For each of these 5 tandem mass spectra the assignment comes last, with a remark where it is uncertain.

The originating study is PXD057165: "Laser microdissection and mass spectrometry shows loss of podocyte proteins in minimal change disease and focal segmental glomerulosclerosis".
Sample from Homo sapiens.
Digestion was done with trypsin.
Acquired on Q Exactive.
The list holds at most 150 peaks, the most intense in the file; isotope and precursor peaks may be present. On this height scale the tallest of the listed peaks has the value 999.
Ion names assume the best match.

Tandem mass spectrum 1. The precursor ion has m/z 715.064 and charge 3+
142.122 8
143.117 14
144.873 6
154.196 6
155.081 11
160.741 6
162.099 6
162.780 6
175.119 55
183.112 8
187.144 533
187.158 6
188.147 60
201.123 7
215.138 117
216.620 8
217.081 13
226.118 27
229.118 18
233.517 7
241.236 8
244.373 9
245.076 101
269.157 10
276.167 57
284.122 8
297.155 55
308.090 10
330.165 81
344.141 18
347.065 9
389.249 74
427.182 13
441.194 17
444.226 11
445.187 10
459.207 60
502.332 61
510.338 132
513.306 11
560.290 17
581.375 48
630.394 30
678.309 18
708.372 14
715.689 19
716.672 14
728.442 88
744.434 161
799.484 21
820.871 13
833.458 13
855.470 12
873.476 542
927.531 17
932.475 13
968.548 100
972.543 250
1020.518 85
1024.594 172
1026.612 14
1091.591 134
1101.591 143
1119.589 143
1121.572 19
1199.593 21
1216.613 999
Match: unknown
Neutral mass: 2142.170 Da

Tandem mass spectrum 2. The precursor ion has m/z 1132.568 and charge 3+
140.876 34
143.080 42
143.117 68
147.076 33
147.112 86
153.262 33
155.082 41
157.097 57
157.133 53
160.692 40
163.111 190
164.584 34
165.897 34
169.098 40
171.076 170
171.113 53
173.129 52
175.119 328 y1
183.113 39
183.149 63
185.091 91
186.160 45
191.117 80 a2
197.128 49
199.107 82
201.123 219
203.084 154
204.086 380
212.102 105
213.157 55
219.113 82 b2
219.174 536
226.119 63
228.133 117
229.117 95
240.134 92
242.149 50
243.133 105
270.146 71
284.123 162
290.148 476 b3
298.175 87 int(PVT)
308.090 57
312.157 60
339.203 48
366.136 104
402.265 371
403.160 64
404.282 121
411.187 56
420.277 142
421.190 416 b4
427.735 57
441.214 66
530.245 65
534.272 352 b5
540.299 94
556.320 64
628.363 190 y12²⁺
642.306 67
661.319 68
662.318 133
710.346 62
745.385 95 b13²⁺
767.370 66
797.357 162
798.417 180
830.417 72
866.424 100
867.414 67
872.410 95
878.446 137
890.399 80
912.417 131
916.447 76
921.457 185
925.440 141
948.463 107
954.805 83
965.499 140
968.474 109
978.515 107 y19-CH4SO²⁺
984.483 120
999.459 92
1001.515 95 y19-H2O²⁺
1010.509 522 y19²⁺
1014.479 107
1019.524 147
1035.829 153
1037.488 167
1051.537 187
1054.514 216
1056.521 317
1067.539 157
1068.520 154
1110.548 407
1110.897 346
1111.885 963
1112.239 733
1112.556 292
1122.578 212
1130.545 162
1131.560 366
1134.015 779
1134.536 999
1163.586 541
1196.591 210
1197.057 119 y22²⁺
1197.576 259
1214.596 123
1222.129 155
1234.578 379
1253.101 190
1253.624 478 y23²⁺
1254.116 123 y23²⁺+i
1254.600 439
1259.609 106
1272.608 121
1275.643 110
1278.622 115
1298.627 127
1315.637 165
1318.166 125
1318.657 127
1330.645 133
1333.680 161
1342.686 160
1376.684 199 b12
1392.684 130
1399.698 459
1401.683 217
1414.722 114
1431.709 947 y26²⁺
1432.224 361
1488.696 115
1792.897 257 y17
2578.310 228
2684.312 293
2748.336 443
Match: AFAMIIDKLEEDINSSM[+15.9949]TN[+0.9840]STAASRPPVTLR, fair, 65% or AFAMIIDKLEEDIN[+0.9840]SSM[+15.9949]TNSTAASRPPVTLR, speculative, 15% or none of these, speculative, 20%
Neutral mass: 3394.682 Da

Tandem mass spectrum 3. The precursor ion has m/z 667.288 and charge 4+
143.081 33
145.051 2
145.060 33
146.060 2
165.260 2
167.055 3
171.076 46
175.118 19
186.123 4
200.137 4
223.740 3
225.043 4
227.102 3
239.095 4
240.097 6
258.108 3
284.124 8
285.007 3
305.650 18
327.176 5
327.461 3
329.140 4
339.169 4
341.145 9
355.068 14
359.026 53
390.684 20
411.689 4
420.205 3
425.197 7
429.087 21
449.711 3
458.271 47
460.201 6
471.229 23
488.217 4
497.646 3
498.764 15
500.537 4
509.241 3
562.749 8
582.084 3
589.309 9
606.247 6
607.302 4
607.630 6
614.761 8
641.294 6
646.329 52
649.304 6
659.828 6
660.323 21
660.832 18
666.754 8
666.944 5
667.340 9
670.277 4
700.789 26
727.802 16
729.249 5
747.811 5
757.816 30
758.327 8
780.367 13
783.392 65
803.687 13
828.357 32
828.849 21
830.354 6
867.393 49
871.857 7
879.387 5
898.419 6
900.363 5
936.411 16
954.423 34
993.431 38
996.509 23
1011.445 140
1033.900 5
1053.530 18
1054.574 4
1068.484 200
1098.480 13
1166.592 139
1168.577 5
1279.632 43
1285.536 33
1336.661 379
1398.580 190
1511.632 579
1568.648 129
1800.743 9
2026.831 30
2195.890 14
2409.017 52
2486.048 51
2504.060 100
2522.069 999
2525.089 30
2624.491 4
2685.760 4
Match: unassigned
Neutral mass: 2665.123 Da

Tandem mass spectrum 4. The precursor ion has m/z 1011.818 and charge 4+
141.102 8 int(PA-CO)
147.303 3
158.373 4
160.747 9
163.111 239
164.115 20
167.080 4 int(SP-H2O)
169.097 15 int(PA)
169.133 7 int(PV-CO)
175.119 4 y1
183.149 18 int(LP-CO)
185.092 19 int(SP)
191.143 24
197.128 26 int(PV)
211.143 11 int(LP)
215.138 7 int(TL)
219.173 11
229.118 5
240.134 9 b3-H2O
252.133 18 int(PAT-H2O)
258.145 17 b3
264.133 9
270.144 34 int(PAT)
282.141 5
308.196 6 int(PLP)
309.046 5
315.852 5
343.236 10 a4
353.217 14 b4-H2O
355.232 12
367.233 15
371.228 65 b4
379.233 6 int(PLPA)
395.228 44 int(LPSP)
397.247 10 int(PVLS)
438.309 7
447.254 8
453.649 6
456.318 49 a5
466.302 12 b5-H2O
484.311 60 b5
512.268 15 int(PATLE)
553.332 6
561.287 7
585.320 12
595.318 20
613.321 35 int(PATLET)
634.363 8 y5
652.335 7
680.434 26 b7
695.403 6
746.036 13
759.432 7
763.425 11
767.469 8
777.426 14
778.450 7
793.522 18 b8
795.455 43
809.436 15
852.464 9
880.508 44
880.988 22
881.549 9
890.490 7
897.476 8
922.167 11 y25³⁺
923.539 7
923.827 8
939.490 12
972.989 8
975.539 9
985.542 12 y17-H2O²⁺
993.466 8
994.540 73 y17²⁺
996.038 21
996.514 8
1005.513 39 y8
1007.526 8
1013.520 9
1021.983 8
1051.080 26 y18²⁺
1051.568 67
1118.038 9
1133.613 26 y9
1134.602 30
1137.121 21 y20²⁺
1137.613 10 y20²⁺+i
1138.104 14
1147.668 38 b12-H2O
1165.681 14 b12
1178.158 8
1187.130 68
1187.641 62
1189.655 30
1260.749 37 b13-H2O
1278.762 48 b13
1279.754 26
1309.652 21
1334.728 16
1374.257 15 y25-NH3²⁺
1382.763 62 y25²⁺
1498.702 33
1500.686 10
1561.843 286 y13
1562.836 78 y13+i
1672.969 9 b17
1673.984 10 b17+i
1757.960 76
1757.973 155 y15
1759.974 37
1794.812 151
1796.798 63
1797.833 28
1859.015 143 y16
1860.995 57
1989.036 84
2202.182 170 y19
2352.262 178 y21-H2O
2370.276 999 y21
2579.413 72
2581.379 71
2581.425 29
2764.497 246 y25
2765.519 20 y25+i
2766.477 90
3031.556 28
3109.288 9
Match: LGSLLPVLSPTSLPSPLPATLETPVPAFLKNQEFLQAR picked at isotope +2, good, 90%
Formula: C188H305N45O53 | Monoisotopic mass: 4041.2554 Da | Explained intensity: 63% | Neutral mass: 4043.243 Da (M+2 peak)

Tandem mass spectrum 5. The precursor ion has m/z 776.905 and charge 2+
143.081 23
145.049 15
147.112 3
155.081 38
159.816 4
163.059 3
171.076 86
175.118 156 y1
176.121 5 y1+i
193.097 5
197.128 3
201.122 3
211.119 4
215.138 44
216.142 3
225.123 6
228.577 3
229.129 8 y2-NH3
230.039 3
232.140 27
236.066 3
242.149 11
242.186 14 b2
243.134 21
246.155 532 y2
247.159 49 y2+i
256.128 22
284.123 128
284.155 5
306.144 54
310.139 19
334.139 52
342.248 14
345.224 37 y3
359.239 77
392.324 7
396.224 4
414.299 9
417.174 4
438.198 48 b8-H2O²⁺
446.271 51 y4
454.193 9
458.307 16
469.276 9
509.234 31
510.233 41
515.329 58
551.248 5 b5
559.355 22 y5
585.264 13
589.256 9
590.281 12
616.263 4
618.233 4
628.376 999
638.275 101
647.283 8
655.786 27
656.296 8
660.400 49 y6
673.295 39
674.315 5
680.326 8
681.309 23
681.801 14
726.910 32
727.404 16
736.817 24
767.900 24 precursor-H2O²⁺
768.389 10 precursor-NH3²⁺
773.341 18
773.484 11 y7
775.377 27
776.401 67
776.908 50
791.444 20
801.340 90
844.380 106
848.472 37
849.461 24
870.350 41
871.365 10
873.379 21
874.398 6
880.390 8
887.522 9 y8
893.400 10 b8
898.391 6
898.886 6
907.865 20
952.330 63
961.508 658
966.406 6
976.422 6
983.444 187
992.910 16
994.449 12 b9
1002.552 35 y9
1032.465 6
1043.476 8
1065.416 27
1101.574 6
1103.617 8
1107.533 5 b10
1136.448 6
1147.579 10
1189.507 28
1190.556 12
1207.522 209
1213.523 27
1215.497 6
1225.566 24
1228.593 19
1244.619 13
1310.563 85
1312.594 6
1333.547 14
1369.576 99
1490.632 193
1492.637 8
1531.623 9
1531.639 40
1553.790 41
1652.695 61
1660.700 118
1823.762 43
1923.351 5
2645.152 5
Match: IKGC[+47.9847]TDNLTLTVAR, good, 85% or none of these, speculative, 15%
Formula: C63H113N19O24S | Monoisotopic mass: 1551.7927 Da | Explained intensity: 18% | Neutral mass: 1551.795 Da